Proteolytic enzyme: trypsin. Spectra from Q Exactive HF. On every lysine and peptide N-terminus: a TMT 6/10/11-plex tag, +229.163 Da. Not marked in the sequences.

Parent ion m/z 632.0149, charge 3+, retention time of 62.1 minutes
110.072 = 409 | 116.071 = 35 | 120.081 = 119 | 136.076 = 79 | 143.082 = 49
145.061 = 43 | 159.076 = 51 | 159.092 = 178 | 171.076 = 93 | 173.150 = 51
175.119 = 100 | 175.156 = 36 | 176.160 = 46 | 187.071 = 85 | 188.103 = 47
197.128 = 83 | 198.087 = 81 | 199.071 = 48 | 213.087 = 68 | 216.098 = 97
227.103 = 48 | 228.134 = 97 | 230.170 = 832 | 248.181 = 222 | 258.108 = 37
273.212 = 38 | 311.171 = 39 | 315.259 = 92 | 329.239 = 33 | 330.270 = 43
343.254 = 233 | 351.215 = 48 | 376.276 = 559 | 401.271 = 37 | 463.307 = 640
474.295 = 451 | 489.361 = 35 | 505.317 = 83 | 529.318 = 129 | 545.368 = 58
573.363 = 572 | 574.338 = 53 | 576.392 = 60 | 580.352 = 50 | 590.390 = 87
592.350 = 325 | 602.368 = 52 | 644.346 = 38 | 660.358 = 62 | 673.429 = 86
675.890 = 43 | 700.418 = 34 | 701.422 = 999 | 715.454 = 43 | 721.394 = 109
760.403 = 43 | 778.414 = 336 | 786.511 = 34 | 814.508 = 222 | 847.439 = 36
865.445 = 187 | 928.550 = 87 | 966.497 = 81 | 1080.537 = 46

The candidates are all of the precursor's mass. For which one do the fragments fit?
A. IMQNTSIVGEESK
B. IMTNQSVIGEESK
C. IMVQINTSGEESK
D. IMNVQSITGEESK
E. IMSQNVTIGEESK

Candidate C. Matched b and y ions stand at 8 for A, 8 for B, 14 for C, 7 for D and 7 for E.

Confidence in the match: 99%
Annotation:
701.422,b4
230.170,intact tag
463.307,y2
573.363,b3
376.276,y1
474.295,b2
778.414,y5
592.350,y3
343.254,b1
814.508,b5
865.445,y6
721.394,y4
228.134,int(VQ)
216.098,int(NT)
315.259,a1
928.550,b6
673.429,a4
187.071,int(GE)
198.087,int(NT-H2O)
966.497,y7
545.368,a3
574.338,y3-H2O
159.076,int(GE-CO)
188.103,int(NT-CO)
1080.537,y8
145.061,int(SG)
760.403,y5-H2O
847.439,y6-H2O
786.511,a5